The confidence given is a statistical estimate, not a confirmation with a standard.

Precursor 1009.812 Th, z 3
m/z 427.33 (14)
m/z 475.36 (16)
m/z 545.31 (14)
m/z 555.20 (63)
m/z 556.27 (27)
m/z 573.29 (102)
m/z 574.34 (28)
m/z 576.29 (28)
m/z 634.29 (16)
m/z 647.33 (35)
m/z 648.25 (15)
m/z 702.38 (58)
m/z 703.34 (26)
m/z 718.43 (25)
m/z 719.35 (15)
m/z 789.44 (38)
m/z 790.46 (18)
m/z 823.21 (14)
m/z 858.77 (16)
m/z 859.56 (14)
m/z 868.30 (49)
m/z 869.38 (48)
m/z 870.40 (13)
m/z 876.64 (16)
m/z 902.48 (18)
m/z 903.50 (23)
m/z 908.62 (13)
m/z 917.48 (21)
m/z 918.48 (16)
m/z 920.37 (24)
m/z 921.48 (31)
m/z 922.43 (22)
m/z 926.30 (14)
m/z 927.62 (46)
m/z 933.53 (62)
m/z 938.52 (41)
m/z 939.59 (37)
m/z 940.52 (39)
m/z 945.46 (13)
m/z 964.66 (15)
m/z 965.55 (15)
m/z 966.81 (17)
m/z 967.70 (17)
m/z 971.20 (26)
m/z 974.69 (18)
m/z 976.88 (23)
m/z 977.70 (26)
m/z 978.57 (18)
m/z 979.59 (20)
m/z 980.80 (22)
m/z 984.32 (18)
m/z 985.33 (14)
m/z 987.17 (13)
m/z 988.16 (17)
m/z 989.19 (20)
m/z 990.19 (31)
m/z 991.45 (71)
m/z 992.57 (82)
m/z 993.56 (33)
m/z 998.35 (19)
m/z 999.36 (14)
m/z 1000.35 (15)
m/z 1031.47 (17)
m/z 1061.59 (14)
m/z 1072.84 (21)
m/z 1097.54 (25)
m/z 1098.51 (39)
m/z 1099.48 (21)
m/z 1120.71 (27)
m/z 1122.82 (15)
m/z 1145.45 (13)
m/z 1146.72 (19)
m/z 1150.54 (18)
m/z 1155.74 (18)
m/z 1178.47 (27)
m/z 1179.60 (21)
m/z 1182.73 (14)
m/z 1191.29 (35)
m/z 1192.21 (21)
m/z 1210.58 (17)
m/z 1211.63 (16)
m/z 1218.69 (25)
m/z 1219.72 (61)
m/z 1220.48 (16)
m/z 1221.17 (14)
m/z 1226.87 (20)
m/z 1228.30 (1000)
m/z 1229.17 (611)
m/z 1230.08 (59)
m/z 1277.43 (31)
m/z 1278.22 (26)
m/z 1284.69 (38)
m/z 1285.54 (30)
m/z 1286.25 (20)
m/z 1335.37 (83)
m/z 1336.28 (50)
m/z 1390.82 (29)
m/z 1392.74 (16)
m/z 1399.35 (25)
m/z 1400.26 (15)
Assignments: 576.29 y6, 647.33 y7, 718.43 y8, 789.44 y9, 917.48 y10, 1178.47 y12, 1228.30 y24^2, 1284.69 y25^2, 1335.37 y26^2, 1399.35 y27^2, 573.29 b5, 1191.29 b22^2, 574.34 b5 isotope, 648.25 y7 isotope, 719.35 y8 isotope, 790.46 y9 isotope
Likeliest peptide: VMQTLPDVEQAVAHAC(cam)VFNQAAATGGDAR
Assignment confidence: 0.99
PTMs: carbamidomethylation on C16; Theoretical neutral mass: 3026.4338 Da; Explained intensity: 36%; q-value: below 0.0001; Neutral mass: 3026.414 Da; Residues the ladder does not order: V1-M2, P6-V17, F18-N19, T24-R29

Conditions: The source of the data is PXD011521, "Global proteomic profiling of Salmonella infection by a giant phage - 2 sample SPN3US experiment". Proteins were subjected to digestion with trypsin. What were the spectra measured on? LTQ Orbitrap Velos. Fragment masses are of low resolution, good to about 0.5 m/z.